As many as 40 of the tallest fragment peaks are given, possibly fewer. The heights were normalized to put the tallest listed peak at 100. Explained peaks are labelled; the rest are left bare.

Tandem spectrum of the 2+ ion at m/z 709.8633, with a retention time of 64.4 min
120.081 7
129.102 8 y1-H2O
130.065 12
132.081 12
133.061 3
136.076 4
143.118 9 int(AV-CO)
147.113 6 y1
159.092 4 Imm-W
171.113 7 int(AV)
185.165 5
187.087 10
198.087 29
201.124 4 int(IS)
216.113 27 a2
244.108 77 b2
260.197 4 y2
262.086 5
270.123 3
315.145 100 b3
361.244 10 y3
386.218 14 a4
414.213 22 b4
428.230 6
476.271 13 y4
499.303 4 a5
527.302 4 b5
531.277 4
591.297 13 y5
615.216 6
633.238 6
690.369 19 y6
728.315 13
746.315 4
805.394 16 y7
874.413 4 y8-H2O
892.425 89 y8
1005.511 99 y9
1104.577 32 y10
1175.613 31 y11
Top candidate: GWAVISDVDDTIK
Chance of being right: 99%
Elemental formula: C63H99N15O22
Calculated mass: 1417.7089 Da
Error: +2.2 ppm
Intensity explained: 82%
Bonds covered: 11 of 12
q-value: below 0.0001
Protein: Phosphatidate phosphatase APP1 catalytic domain-containing protein (SMACR_08329, A0A8S8ZKM2)
Observed mass: 1417.712 Da
Stretches of unproven order: G1-W2

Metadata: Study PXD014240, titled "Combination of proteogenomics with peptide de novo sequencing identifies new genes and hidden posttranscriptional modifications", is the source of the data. The sample analysed here came from Sordaria macrospora. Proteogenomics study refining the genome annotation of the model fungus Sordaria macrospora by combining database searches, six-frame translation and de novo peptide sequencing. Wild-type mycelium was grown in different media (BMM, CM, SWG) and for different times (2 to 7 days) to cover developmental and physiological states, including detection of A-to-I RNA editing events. Digest: trypsin.